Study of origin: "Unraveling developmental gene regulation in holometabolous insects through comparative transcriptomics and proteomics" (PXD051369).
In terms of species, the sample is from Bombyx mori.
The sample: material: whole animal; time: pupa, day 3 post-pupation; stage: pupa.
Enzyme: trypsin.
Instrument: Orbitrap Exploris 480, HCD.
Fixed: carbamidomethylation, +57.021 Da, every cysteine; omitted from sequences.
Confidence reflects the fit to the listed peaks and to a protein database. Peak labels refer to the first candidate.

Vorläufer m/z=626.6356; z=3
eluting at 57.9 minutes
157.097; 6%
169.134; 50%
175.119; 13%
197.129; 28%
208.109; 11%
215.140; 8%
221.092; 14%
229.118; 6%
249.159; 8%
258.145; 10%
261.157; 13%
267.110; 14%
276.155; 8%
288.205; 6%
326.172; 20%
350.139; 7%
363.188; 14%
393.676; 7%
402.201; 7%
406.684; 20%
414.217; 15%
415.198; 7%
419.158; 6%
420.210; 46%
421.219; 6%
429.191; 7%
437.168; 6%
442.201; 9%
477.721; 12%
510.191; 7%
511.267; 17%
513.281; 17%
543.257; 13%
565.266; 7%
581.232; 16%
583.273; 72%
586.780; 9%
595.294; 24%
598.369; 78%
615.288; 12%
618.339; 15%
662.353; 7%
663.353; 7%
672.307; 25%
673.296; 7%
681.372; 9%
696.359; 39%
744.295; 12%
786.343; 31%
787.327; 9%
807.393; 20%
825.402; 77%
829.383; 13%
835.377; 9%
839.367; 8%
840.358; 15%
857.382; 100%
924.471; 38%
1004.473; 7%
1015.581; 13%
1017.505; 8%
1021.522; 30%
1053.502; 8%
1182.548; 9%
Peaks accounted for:
169.134: internal PV-CO
197.129: internal PV
221.092: internal YG
229.118: internal VE
249.159: a2
258.145: y2-H2O
267.110: internal HE
276.155: y2
326.172: internal PVE
363.188: y3
393.676: b6++
402.201: y4-H2O
414.217: b3
420.210: y4
429.191: b7++
437.168: internal YGSE
477.721: b8++
511.267: y9++
543.257: b4
565.266: y5-H2O
583.273: y5
595.294: y11-NH3++
672.307: b5
696.359: y6
786.343: b6
807.393: y7-H2O
825.402: y7
829.383: a7
839.367: b7-H2O
840.358: b7-NH3
857.382: b7
924.471: y8
1021.522: y9
1053.502: b9
1182.548: b10
Putative peptide: LYHEENAPVEIYGSEK
Certainty: 99%
Alternatives: none close
Modified residues: none; Theoretical neutral mass: 1876.8843 Da; Intensity explained: 70%; Backbone bonds with an ion: 12 of 15; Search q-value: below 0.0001; Species: Bombyx mori; Measured neutral mass: 1876.885 Da; Order not fixed by the main ion series: L1-H3, E15-K16